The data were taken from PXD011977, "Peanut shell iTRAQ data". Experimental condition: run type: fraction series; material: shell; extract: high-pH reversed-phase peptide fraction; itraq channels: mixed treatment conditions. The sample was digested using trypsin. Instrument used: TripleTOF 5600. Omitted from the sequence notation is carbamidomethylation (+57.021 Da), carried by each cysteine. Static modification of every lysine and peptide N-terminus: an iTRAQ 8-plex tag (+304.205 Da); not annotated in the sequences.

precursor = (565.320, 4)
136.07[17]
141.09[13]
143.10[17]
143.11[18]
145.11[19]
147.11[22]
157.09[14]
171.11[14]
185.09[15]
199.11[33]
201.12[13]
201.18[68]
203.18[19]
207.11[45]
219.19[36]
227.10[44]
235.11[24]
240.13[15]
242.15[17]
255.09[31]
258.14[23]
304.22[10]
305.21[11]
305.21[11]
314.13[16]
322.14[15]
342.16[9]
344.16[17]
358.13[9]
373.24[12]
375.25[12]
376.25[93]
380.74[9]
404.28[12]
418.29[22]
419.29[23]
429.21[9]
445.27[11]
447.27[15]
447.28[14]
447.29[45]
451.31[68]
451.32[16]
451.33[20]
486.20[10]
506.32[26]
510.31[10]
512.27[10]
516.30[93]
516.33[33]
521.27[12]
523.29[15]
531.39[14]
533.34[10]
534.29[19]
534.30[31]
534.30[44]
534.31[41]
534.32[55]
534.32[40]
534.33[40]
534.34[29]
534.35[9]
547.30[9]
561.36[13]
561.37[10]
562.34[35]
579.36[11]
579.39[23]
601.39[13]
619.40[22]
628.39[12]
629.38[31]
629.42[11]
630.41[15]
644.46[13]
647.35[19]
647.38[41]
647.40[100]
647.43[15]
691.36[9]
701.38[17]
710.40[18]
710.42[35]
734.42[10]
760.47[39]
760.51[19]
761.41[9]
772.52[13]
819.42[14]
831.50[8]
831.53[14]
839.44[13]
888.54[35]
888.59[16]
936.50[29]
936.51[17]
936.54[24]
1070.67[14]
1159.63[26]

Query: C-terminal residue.
That is lysine (K).

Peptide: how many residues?
It has 16 residues.

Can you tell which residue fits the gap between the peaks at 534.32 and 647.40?
The two peaks differ by 113.08; this matches leucine or isoleucine (L/I), residue mass 113.08.

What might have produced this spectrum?
1) AASILAGLSFSPEMQK (99%)

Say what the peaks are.
y1 451.32; y3 710.42; y5 936.51; y6++ 512.27; b1 376.25; b2 447.29; b3 534.32; b4 647.40; b5 760.47; b6 831.53; b7 888.54; y2-H2O 561.36; y2-NH3 562.34; b3-H2O 516.30; b4-H2O 629.38; a2 419.29; a3 506.32; a4 619.40; int GLS-H2O 240.13; int LAG 242.15; int GLS 258.14; int SPE 314.13; int SFS 322.14; int PEMQ 486.20; tag ion 305.21

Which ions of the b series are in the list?
b1, b2, b3, b4, b5, b6 and b7.

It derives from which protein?
ABC transporter domain-containing protein (Ahy_A09g046760, A0A445BQQ8), residues 315 to 330; it is shared, with other genes numbering 1.

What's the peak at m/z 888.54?
The peak at m/z 888.54 is b7: the first 7 residues (AASILAG), charge 1+.